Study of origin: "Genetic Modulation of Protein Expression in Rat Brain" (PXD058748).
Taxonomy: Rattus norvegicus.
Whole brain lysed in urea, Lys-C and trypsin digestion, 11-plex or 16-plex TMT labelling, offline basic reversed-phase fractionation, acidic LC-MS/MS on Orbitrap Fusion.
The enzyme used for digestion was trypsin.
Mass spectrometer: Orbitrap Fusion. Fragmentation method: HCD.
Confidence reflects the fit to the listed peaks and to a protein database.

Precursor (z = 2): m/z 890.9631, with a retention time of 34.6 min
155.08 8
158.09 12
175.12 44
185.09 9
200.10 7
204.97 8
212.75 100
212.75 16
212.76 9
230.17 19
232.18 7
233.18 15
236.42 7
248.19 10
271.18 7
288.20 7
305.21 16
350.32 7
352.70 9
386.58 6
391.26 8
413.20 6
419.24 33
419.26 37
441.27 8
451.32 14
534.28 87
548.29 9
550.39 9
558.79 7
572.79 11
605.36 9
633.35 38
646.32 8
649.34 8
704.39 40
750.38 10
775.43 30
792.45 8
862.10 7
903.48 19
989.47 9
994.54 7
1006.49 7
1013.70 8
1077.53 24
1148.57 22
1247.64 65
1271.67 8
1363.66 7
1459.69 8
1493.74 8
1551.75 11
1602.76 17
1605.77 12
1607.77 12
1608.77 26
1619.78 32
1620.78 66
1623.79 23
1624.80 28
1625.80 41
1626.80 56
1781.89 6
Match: [TMTpro]-NDVAAQQTTEMLR
Assignment confidence: 99%
Chemical formula: C67[13C]7H126N20[15N]2O26S | Calculated monoisotopic mass: 1779.9110 Da | Precursor mass error: +0.4 ppm | Intensity explained: 44% | Cleavages seen: 12 of 12 | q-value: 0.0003 | Taxon: Rattus norvegicus
Fragment assignments: y1-NH3 = 158.09, y1 = 175.12, int(AQ) = 200.10, y2-NH3 = 271.18, y2 = 288.20, tag ion = 305.21, a1 = 391.26, y3 = 419.24, b1 = 419.26, b2 = 534.28, y4 = 548.29, a3 = 605.36, b3 = 633.35, y5 = 649.34, b4 = 704.39, y6 = 750.38, b5 = 775.43, b6 = 903.48, y8-NH3 = 989.47, y8 = 1006.49, y9 = 1077.53, y10 = 1148.57, y11 = 1247.64